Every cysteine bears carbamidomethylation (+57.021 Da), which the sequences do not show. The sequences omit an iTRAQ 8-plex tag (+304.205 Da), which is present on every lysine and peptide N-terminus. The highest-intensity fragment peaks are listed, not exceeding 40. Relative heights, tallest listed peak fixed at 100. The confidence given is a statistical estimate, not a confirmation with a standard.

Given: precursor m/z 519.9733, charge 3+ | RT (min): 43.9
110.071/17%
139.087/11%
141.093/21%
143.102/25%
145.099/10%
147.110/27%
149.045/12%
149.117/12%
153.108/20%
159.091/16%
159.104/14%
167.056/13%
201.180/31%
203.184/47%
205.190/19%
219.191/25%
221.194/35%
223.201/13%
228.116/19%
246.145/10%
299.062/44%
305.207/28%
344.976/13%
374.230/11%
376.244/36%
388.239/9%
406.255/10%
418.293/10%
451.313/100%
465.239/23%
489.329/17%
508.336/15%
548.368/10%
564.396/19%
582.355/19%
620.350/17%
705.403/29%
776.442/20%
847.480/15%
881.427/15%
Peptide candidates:
1. CVTSELLK - moderate
Precursor neutral mass: 1556.898 Da
Ions assigned:
451.313  y1
564.396  y2
465.239  b1
881.427  b5

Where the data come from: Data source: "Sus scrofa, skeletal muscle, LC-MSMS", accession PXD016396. Species sampled: Sus scrofa domesticus. Recorded for this sample: run type: fraction series; strain: Duroc x Landrace x Large White crossbred; material: longissimus dorsi skeletal muscle; multiplexed diets: control (1.31% lysine), lysine deficiency (0.83% lysine), lysine rescue, pooled reference; fraction: 14. Peptides were generated by digestion with trypsin. MS instrument: Orbitrap Fusion | fragmentation: HCD.